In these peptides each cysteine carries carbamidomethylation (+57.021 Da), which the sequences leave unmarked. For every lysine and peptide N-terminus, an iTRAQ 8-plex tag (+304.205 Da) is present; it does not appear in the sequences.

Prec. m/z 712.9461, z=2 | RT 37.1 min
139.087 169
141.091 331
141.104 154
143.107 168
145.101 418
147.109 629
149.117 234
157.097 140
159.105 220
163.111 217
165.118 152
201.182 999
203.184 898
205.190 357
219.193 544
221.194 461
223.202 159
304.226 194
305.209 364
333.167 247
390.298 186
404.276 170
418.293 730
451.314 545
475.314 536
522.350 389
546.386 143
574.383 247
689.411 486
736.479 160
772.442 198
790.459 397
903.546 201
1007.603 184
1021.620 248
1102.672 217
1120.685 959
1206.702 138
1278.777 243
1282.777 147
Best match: LGVDTIAK - high
Chemical formula: C50[13C]14H113N15[15N]2O18 | Calculated mass: 1423.8860 Da | Precursor error: -5.9 ppm | Matched intensity: 35% | Bonds covered: 7 of 7 | Protein: UBX domain-containing protein 6 (UBXN6, A0A8C2P745) | Species: Capra hircus | Measured neutral mass: 1423.878 Da | Order not shown by the fragments: none
What each peak is: whole tag = 305.209, a1 = 390.298, b1 = 418.293, y1 = 451.314, b2 = 475.314, y2 = 522.350, a3 = 546.386, b3 = 574.383, b4 = 689.411, y4 = 736.479, b5-H2O = 772.442, b5 = 790.459, b6 = 903.546, y7 = 1007.603

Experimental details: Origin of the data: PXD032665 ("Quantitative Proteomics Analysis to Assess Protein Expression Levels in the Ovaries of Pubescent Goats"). Material from Capra hircus was analysed. Experimental condition: strain: Anhui white goat; material: ovary; itraq mix: prepubertal and pubertal ovaries. Proteins were proteolysed with trypsin. Acquisition was done on Q Exactive HF.